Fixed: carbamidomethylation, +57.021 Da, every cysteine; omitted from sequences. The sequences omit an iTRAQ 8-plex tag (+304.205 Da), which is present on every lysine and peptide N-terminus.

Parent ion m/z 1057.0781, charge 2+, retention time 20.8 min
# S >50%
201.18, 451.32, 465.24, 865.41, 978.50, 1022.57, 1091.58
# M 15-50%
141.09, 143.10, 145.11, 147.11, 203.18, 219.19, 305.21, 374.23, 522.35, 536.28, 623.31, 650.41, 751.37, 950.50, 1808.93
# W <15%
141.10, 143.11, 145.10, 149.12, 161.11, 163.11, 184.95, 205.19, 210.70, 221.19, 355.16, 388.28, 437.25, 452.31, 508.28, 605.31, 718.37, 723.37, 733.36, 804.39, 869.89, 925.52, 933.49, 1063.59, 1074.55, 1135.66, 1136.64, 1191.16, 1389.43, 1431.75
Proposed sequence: CASQNIIPSSTGAAK
Chance of being right: 99%
Molecular formula: C75[13C]14H153N25[15N]2O29S | Calculated monoisotopic mass: 2112.1459 Da | Mass error: -2.0 ppm | Explained intensity: 66% | Cleavages seen: 11 of 14 | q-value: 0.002 | Precursor neutral mass: 2112.142 Da | Order not fixed by the main ion series: S9-T11, G12-A13
Labelled peaks:
305.21	tag ion
437.25	a1
451.32	y1
465.24	b1
508.28	a2
522.35	y2
536.28	b2
605.31	b3-H2O
623.31	b3
650.41	y4
733.36	b4-H2O
751.37	b4
865.41	b5
925.52	y7
950.50	a6
978.50	b6
1022.57	y8
1063.59	a7
1074.55	b7-NH3
1091.58	b7
1135.66	y9

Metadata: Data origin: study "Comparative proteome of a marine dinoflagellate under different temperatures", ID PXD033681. The specimen is from Prorocentrum donghaiense. Trizol protein extraction, reduction/alkylation, trypsin digestion, C18 desalting, iTRAQ 8-plex labelling, high-pH reversed-phase fractionation, nano-LC-MS/MS on a Q Exactive. The sample: material: cells; medium: K medium in filtered seawater (30 psu); itraq mix: 19, 22, 25 and 28 °C, two biological replicates each. Protease used: trypsin. Recorded with HCD fragmentation (instrument: Q Exactive).